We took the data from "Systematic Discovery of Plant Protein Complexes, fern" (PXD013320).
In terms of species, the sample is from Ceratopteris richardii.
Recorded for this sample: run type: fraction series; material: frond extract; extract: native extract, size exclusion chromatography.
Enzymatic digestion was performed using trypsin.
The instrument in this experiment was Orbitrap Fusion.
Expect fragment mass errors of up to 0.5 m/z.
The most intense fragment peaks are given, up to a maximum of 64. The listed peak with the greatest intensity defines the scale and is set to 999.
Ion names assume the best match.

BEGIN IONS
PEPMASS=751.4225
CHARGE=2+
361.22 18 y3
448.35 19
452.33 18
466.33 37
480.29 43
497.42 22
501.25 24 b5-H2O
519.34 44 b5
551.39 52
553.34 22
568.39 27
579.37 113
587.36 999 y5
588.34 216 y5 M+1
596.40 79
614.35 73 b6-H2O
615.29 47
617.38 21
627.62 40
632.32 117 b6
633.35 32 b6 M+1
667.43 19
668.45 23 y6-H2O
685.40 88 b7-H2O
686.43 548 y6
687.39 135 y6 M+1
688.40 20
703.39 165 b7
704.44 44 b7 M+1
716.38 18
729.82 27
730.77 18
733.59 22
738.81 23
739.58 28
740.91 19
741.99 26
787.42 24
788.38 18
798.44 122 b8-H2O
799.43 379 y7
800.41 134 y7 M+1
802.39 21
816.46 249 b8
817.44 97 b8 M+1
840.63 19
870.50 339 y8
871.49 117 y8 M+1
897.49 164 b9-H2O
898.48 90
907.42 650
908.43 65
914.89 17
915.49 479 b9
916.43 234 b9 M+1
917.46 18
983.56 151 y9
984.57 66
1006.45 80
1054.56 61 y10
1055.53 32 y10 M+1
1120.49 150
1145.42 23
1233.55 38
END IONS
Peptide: TFAQALALVPESVR [very strong]
Mods: none
Explained intensity: 71%
Bond coverage: 7 of 13
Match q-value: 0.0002
Protein: Uncharacterized protein (KP509_20G012800, A0A8T2SGY3)
Measured neutral mass: 1500.830 Da